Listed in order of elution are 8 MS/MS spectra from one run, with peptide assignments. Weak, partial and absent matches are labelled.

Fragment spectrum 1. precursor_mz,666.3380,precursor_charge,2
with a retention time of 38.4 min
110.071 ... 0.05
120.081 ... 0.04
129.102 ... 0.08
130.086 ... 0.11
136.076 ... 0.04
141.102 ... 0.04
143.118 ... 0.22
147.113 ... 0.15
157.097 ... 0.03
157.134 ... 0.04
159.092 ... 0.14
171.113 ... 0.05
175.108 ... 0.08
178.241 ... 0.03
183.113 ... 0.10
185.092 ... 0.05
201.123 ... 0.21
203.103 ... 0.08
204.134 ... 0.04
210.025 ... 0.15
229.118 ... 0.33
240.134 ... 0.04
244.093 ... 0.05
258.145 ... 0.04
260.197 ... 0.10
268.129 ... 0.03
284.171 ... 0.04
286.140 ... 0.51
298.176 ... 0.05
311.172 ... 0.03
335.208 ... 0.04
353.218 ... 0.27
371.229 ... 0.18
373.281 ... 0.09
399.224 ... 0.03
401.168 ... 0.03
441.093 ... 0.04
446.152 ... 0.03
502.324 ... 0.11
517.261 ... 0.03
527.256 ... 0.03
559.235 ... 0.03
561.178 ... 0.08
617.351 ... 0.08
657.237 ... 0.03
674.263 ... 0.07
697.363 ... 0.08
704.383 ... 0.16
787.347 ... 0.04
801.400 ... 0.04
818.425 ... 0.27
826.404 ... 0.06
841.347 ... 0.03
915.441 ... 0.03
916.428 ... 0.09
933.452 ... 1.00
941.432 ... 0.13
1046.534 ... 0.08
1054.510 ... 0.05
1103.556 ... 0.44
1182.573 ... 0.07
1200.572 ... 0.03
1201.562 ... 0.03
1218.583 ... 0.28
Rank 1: LDGIDNSDELLK - 99%
PTMs: none | Formula: C56H94N14O23 | Mass error: -0.1 ppm | Matched intensity: 69% | Backbone bonds with an ion: 11 of 11
Peak assignments:
mz,ion
147.113,y1 +K
260.197,y2 +L
373.281,y3 +L
502.324,y4 +E
617.351,y5 +D
704.383,y6 +S
818.425,y7 +N
933.452,y8 +D
1046.534,y9 +I
1103.556,y10 +G
1218.583,y11 +D
229.118,b2 +LD
286.140,b3 +G
399.224,b4 +I
129.102,y1-H2O
130.086,y1-NH3
801.400,y7-NH3
915.441,y8-H2O
916.428,y8-NH3
1200.572,y11-H2O
1201.562,y11-NH3
268.129,b3-H2O
201.123,a2
258.145,a3
371.229,a4
143.118,internal GI-CO
171.113,internal GI
401.168,internal DGID
446.152,internal NSDE

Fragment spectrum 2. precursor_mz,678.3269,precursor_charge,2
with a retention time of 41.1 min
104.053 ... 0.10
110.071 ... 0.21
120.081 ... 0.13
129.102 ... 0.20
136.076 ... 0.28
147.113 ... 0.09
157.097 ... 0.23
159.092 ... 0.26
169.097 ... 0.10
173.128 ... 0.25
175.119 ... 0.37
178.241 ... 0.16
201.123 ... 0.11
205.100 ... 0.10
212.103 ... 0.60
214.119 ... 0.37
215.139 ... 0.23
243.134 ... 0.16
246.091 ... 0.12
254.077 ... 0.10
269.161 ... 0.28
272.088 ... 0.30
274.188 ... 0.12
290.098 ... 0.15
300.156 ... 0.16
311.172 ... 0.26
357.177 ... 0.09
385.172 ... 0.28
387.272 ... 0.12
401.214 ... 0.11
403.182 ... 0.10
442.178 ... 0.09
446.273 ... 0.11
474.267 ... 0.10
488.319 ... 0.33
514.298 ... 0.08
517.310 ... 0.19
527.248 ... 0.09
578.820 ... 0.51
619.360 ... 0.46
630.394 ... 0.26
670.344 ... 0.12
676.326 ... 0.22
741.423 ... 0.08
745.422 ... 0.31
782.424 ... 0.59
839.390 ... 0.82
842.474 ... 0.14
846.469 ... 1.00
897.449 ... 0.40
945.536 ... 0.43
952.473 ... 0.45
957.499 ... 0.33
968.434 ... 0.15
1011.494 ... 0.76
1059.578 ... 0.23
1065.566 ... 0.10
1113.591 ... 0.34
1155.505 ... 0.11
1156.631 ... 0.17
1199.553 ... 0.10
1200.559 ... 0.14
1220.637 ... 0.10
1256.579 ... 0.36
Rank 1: VGGMNDYMTLVR - 99%
PTMs: none | Formula: C57H94N16O18S2 | Mass error: +1.4 ppm | Matched intensity: 33% | Backbone bonds with an ion: 11 of 11
Peak assignments:
mz,ion
175.119,y1 +R
274.188,y2 +V
387.272,y3 +L
488.319,y4 +T
619.360,y5 +M
782.424,y6 +Y
897.449,y7 +D
1011.494,y8 +N
1199.553,y10 +GM
1256.579,y11 +G
157.097,b2 +VG
214.119,b3 +G
442.178,b5-NH3
129.102,a2
246.091,internal GGM
104.053,M immonium
136.076,Y immonium
1200.559,y10 13C

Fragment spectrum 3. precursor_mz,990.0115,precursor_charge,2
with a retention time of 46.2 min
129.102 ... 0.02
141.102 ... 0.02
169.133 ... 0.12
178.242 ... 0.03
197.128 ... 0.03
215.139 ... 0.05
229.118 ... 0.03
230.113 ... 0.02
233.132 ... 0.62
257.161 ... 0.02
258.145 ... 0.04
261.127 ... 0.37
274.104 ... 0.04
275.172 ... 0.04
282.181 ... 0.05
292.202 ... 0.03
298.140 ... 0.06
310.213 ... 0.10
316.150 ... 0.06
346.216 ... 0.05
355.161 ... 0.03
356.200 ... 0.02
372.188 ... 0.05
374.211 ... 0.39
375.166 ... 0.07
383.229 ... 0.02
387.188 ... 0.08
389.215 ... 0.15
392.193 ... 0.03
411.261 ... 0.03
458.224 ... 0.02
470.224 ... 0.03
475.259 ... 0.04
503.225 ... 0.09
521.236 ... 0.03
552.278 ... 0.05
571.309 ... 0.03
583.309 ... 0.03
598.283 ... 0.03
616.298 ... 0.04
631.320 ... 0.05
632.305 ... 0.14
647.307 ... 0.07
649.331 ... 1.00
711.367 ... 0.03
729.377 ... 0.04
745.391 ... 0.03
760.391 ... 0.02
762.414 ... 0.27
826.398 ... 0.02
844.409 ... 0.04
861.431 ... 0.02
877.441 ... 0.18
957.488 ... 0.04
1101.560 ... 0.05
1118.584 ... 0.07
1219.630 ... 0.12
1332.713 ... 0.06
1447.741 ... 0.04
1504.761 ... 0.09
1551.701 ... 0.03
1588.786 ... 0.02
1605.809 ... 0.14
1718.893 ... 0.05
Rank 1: M[+15.9949]IITGDLTQIDLPYNQK - 99%
PTMs: oxidation on M1 | Formula: C87H143N21O29S | Mass error: +0.2 ppm | Matched intensity: 85% | Backbone bonds with an ion: 13 of 16
Peak assignments:
mz,ion
275.172,y2 +QK
389.215,y3 +N
552.278,y4 +Y
649.331,y5 +P
762.414,y6 +L
877.441,y7 +D
1118.584,y9 +QI
1219.630,y10 +T
1332.713,y11 +L
1447.741,y12 +D
1504.761,y13 +G
1605.809,y14 +T
1718.893,y15 +I
261.127,b2 +M[+15.9949]I
374.211,b3 +I
475.259,b4 +T
647.307,b6 +GD
760.391,b7 +L
861.431,b8 +T
129.102,y1-H2O
257.161,y2-H2O
258.145,y2-NH3
372.188,y3-NH3
632.305,y5-NH3
745.391,y6-NH3
1101.560,y9-NH3
1588.786,y14-NH3
197.128,b2-CH4SO
310.213,b3-CH4SO
356.200,b3-H2O
411.261,b4-CH4SO
583.309,b6-CH4SO
233.132,a2
346.216,a3
215.139,internal IT
229.118,internal DL
230.113,internal TQ
274.104,internal TGD
375.166,internal PYN
387.188,internal ITGD
458.224,internal DLTQ
503.225,internal PYNQ

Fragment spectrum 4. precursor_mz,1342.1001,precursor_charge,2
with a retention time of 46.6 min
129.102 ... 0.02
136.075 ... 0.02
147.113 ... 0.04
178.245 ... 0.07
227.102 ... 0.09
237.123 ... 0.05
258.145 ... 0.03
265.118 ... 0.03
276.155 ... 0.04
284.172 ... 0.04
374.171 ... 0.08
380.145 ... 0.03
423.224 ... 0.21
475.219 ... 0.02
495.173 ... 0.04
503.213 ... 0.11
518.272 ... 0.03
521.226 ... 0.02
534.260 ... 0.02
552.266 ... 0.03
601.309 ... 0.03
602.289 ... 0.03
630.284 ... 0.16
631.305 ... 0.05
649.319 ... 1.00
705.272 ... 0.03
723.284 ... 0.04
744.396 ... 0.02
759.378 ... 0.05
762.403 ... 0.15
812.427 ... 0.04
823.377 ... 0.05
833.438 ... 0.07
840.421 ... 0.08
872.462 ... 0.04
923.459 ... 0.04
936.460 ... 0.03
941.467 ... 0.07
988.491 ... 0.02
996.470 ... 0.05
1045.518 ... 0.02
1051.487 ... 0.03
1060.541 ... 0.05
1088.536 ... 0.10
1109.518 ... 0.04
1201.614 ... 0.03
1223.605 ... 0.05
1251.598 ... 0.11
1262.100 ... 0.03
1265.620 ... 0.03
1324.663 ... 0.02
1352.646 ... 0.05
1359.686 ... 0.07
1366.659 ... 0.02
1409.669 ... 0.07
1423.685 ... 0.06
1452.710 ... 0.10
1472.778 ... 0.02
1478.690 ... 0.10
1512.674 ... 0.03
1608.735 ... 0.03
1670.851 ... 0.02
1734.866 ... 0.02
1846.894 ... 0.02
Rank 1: TYDDLDYNM[+15.9949]LGTTLDISAM[+15.9949]SFHK - 90%
PTMs: oxidation on M9 and oxidation on M19 | Formula: C116H175N27O42S2 | Mass error: +1.0 ppm | Matched intensity: 20% | Backbone bonds with an ion: 13 of 22
Peak assignments:
mz,ion
147.113,y1 +K
284.172,y2 +H
518.272,y4 +SF
823.377,y7 +SAM[+15.9949]
936.460,y8 +I
1051.487,y9 +D
1265.620,y11 +TL
1366.659,y12 +T
1423.685,y13 +G
265.118,b2 +TY
380.145,b3 +D
495.173,b4 +D
723.284,b6 +LD
129.102,y1-H2O
601.309,y5-CH4SO
759.378,y7-CH4SO
872.462,y8-CH4SO
1201.614,y11-CH4SO
1359.686,y13-CH4SO
1472.778,y14-CH4SO
705.272,b6-H2O
237.123,a2
136.075,Y immonium

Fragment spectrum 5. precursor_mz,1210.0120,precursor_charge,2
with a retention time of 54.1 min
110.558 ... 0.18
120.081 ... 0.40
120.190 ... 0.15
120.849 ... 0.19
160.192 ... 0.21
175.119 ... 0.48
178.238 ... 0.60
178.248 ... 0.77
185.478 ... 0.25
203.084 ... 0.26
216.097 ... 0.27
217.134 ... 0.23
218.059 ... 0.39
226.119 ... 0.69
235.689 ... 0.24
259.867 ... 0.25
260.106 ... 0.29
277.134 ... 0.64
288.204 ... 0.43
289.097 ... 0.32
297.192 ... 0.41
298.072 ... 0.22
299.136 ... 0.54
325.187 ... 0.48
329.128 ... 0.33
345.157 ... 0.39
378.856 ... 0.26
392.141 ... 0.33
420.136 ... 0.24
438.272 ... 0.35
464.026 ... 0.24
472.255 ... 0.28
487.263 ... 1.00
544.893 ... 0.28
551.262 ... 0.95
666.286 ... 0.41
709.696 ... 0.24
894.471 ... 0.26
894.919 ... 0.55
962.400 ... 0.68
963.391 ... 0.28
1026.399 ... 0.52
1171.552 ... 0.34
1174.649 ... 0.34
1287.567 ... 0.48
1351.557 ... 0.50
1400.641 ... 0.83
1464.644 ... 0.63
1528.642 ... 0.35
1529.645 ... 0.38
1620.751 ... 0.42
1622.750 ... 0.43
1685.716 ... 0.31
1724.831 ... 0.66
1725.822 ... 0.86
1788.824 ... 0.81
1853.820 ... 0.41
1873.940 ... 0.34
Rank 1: MAGC[+57.0215]FPAGVLM[+15.9949]EIMNDDGTM[+15.9949]AR - 90%
PTMs: carbamidomethylation on C4, oxidation on M11 and oxidation on M20 | Formula: C98H159N27O34S5 | Mass error: -2.1 ppm | Matched intensity: 34% | Backbone bonds with an ion: 8 of 21 | Protein: Riboflavin biosynthesis protein RibBA (ribBA, A0A2A6EET6)
Peak assignments:
mz,ion
175.119,y1 +R
551.262,y5
666.286,y6 +D
1026.399,y9 +MND
1528.642,y13
203.084,b2 +MA
260.106,b3 +G
420.136,b4 +C[+57.0215]
487.263,y5-CH4SO
962.400,y9-CH4SO
1351.557,y12-CH4SO
1464.644,y13-CH4SO
1788.824,y17-CH4SO
392.141,a4
120.081,F immonium
1529.645,y13 13C

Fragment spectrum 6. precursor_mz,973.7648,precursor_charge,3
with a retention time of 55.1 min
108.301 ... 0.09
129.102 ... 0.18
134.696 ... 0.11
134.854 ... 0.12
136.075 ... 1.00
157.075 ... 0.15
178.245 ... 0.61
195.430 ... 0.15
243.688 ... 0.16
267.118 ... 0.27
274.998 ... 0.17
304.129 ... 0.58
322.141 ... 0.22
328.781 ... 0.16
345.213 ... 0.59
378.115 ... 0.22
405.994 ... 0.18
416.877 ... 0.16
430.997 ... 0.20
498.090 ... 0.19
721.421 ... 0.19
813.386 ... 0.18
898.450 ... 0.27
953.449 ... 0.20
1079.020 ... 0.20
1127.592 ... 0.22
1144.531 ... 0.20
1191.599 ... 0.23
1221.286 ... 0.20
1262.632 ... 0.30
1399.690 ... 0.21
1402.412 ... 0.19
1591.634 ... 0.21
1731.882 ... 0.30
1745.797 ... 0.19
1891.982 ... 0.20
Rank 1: GTYMDMMYMPDALHAAISLM[+15.9949]EADPTK - 60%
Peak assignments:
mz,ion
345.213,y3 +PTK
1191.599,y11
1262.632,y12 +A
1399.690,y13 +H
898.450,y17++
322.141,b3 +GTY
129.102,y1-H2O
1127.592,y11-CH4SO
304.129,b3-H2O
378.115,internal MDM
136.075,Y immonium

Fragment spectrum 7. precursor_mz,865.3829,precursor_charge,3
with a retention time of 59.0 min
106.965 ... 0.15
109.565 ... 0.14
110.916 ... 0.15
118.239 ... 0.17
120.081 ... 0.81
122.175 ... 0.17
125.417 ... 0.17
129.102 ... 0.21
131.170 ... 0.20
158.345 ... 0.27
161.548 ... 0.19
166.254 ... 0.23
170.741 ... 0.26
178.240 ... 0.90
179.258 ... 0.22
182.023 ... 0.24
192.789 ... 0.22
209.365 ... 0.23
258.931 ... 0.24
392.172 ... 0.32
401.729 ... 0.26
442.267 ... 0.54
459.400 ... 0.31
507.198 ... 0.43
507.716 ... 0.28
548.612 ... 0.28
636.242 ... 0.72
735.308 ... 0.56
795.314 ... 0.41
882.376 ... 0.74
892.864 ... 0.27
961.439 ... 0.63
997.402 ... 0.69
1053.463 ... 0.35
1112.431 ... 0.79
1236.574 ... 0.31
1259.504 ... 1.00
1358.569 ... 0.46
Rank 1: KEALPC[+57.0215]DFFQVFDDFVEDC[+57.0215]GR - 99%
PTMs: carbamidomethylation on C6 and carbamidomethylation on C19 | Formula: C115H164N28O37S2 | Mass error: +0.6 ppm | Matched intensity: 58% | Backbone bonds with an ion: 11 of 20
Peak assignments:
mz,ion
392.172,y3 +C[+57.0215]GR
507.198,y4 +D
636.242,y5 +E
735.308,y6 +V
882.376,y7 +F
997.402,y8 +D
1112.431,y9 +D
1259.504,y10 +F
1358.569,y11 +V
442.267,b4
961.439,b8
1236.574,b10 +FQ
795.314,internal PC[+57.0215]DFFQ
120.081,F immonium

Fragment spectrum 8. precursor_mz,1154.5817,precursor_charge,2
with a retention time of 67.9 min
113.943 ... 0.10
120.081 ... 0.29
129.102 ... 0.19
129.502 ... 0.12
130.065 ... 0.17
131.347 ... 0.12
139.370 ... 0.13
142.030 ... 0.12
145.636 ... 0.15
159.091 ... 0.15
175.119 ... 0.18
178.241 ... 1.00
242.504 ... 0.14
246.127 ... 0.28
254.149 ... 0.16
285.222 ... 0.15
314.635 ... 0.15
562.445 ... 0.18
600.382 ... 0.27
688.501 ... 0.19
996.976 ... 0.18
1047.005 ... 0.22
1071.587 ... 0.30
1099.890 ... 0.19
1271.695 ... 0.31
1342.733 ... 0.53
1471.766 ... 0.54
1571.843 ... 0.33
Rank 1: C[+57.0215]LSETFVEATVEVAGDLLGAAR - 90%
PTMs: carbamidomethylation on C1 | Formula: C99H162N26O35S | Mass error: +3.1 ppm | Matched intensity: 39% | Backbone bonds with an ion: 6 of 21
Peak assignments:
mz,ion
175.119,y1 +R
600.382,y6
1071.587,y11
1271.695,y13 +TV
1342.733,y14 +A
1471.766,y15 +E
246.127,a2
120.081,F immonium

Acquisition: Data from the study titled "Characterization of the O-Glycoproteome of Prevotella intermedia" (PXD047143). Species: Prevotella intermedia ATCC 25611 = DSM 20706. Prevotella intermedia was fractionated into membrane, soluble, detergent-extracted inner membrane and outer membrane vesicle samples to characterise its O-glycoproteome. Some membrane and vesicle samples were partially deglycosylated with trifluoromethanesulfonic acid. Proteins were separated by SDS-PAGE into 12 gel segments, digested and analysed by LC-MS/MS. Sample conditions: strain: ATCC 25611. The protease used was trypsin. Setup: Orbitrap Fusion Lumos, HCD.